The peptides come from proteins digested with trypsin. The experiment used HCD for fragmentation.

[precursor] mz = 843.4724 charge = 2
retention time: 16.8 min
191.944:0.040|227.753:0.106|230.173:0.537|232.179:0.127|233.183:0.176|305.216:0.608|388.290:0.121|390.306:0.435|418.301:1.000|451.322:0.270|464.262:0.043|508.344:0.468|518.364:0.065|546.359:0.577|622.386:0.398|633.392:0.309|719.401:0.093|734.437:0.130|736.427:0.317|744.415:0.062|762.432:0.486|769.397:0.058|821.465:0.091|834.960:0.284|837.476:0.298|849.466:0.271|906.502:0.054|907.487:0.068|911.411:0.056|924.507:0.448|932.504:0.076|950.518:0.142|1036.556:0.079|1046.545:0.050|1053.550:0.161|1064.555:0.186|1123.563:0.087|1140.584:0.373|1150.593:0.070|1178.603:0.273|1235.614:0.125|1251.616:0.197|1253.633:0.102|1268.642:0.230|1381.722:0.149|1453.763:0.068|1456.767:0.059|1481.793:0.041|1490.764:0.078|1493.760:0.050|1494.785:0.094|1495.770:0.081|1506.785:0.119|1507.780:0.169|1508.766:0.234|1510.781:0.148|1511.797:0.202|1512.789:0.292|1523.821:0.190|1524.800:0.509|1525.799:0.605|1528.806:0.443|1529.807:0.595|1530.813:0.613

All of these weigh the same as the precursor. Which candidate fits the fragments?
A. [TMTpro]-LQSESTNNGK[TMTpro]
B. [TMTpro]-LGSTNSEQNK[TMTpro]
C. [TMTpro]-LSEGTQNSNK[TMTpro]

Candidate A: [TMTpro]-LQSESTNNGK[TMTpro]. Matching the b and y ions to the spectrum gives 18 for A, 4 for B and 4 for C.

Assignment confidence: 99%
Marked peaks:
- 451.32: y1
- 508.34: y2
- 622.39: y3
- 736.43: y4
- 837.48: y5
- 924.51: y6
- 1053.55: y7
- 1140.58: y8
- 1268.64: y9
- 418.30: b1
- 546.36: b2
- 633.39: b3
- 762.43: b4
- 849.47: b5
- 950.52: b6
- 1064.56: b7
- 1178.60: b8
- 1235.61: b9
- 719.40: y4-NH3
- 906.50: y6-H2O
- 907.49: y6-NH3
- 1123.56: y8-NH3
- 1251.62: y9-NH3
- 744.42: b4-H2O
- 932.50: b6-H2O
- 1046.55: b7-H2O
- 390.31: a1
- 518.36: a2
- 734.44: a4
- 821.47: a5
- 1036.56: a7
- 834.96: p-NH3++
- 305.22: tag ion